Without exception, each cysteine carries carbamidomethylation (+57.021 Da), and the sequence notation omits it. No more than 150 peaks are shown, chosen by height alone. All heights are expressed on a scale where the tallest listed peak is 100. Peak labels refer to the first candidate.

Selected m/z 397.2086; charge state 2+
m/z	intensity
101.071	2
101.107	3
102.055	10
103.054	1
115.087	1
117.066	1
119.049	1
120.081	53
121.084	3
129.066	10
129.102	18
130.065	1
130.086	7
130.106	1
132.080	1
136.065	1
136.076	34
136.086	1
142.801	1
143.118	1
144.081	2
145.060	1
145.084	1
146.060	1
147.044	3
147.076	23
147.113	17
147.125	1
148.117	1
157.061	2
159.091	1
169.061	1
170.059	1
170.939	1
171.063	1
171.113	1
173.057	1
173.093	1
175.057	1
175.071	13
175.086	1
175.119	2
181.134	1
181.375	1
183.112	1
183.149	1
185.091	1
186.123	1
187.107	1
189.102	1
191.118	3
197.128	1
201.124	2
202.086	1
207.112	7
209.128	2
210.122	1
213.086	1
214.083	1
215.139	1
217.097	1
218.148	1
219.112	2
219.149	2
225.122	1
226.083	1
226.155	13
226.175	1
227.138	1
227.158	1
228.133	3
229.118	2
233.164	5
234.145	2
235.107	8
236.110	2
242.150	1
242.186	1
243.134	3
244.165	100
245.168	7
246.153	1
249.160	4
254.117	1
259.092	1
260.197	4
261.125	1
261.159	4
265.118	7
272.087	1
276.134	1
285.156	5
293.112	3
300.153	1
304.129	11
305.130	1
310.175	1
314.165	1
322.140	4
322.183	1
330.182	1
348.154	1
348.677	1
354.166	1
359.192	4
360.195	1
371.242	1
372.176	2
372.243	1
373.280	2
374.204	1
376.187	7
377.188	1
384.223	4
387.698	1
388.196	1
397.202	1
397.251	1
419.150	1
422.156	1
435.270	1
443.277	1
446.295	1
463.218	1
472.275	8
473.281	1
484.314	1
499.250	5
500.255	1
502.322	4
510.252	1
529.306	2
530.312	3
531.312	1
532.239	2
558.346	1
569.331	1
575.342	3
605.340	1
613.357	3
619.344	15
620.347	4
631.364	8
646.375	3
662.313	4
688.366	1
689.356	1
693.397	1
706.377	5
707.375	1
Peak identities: y1+ +K at 147.113; y2+ +P at 244.165; y3+ +D at 359.192; y4+ +L at 472.275; y5+ +F at 619.344; y5++ at 310.175; y6+ +S at 706.377; b2+ +SS at 175.071; b3+ +F at 322.140; y1-H2O+ at 129.102; y1-NH3+ at 130.086; y2-H2O+ at 226.155; y2-NH3+ at 227.138; y6-H2O+ at 688.366; y6-NH3+ at 689.356; b2-H2O+ at 157.061; b3-H2O+ at 304.129; b5-H2O+ at 532.239; a2+ at 147.076; int. DP-CO at 185.091; int. LD-CO at 201.124; int. SF-CO at 207.112; int. DP at 213.086; int. SF-H2O at 217.097; int. LD at 229.118; int. FL-CO at 233.164; int. SF at 235.107; int. FL at 261.159; int. FLD at 376.187; int. SFLD at 463.218; Imm-K at 101.107; Imm-F at 120.081; Imm-F M+1 at 121.084; y1-H2O+ M+1 at 130.106; y1+ M+1 at 148.117; y2-H2O+ M+1 at 227.158; int. SF M+1 at 236.110; y2+ M+1 at 245.168; b3-H2O+ M+1 at 305.130; y3+ M+1 at 360.195; int. FLD M+1 at 377.188; y4+ M+1 at 473.281; y5+ M+1 at 620.347; y6+ M+1 at 707.375
Proposed sequence: SSFLDPK
How sure: very strong, 99%
Chemical formula: C36H56N8O12
Theoretical neutral mass: 792.4018 Da
Mass error: +1.1 ppm
Share of listed intensity explained: 64%
Bonds covered: 6 of 6
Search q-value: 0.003
Protein: 33 kDa subunit of oxygen evolving system of photosystem II (AXG93_4295s1910, A0A176WD99)
Protein positions: 236-242
Organism: Marchantia polymorpha
Measured neutral mass: 792.403 Da
Order not shown by the fragments: none

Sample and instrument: Species sampled: Marchantia polymorpha. Proteins were subjected to digestion with trypsin. For these measurements the instrument was Q Exactive Plus and fragmentation was done by HCD.